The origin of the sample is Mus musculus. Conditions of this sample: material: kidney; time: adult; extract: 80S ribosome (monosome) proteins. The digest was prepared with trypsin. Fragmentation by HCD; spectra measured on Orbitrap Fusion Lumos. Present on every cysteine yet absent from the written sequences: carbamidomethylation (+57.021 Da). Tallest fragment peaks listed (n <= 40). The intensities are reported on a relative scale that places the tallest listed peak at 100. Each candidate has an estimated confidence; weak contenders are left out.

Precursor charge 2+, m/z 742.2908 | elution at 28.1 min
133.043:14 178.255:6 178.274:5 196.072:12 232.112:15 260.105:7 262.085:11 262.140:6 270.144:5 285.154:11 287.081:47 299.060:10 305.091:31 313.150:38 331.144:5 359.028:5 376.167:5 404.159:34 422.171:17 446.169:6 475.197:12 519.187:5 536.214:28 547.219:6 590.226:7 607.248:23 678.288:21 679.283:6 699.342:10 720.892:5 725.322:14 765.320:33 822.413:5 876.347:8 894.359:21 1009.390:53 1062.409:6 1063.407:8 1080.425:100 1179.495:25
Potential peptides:
1) (+43.01)-TCVADESAANCDK | 90%
Chemical formula: C55H90N18O26S2
Mass error: -3.0 ppm
Intensity explained: 79%
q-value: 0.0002
Protein's organism: Mus musculus
Precursor neutral mass: 1482.567 Da
Explained peaks: 133.043 (imm(C(cam))), 232.112 (int(CV-CO)), 260.105 (int(CV)), 262.140 (y2), 287.081 (b2-H2O), 305.091 (b2), 331.144 (int(CVA)), 376.167 (a3), 404.159 (b3), 422.171 (y3), 446.169 (int(CVAD)), 475.197 (b4), 519.187 (y4-NH3), 536.214 (y4), 590.226 (b5), 607.248 (y5), 678.288 (y6), 765.320 (y7), 876.347 (y8-H2O), 894.359 (y8), 1009.390 (y9), 1062.409 (b10), 1063.407 (y10-NH3), 1080.425 (y10), 1179.495 (y11)